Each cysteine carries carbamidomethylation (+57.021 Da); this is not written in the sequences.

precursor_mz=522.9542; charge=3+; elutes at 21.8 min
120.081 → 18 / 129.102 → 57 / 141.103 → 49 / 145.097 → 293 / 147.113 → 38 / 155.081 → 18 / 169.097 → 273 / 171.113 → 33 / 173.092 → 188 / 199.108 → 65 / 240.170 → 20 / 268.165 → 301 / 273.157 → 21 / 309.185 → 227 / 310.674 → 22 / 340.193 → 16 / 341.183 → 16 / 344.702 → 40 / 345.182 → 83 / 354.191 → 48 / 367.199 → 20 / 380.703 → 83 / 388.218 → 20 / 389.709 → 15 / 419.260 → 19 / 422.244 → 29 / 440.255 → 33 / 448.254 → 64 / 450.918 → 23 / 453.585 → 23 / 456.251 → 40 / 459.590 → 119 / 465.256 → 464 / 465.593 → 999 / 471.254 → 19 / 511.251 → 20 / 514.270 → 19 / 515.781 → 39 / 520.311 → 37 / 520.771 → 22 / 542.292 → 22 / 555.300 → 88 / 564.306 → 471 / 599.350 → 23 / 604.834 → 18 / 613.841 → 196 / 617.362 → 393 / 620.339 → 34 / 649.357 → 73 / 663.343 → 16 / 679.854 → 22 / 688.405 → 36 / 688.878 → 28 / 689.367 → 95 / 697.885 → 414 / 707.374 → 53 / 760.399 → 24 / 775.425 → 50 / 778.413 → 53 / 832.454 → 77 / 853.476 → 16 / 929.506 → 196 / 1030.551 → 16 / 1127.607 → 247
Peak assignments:
147.113,y1
419.260,y4
520.311,y5
617.362,y6
309.185,y6++
688.405,y7
344.702,y7++
775.425,y8
388.218,y8++
832.454,y9
929.506,y10
465.256,y10++
1030.551,y11
515.781,y11++
1127.607,y12
564.306,y12++
613.841,y13++
649.357,y14++
697.885,y15++
465.593,y15+++
173.092,b2
341.183,b4
440.255,b5
129.102,y1-H2O
599.350,y6-H2O
456.251,y10-H2O++
555.300,y12-H2O++
604.834,y13-H2O++
688.878,y15-H2O++
689.367,y15-NH3++
155.081,b2-H2O
422.244,b5-H2O
620.339,b7-H2O
145.097,a2
141.103,AP-CO internal
169.097,AP internal
171.113,AV internal
199.108,PT internal
268.165,PAV internal
273.157,GSK internal
471.254,PTGSK internal
511.251,PTPGSA internal
Hits:
* TAPAVPTPGSAPTGSKK (almost certain)
Calculated mass: 1565.8413 Da
Precursor error: -0.4 ppm
Matched intensity: 88%
Bonds covered: 13 of 16
Order not fixed by the main ion series: T1-A2, G14-K16

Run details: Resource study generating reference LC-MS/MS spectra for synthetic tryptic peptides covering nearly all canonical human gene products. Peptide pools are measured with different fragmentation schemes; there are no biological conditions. Sample details: run type: standard. Dissociation method: HCD. Source: synthetic peptides.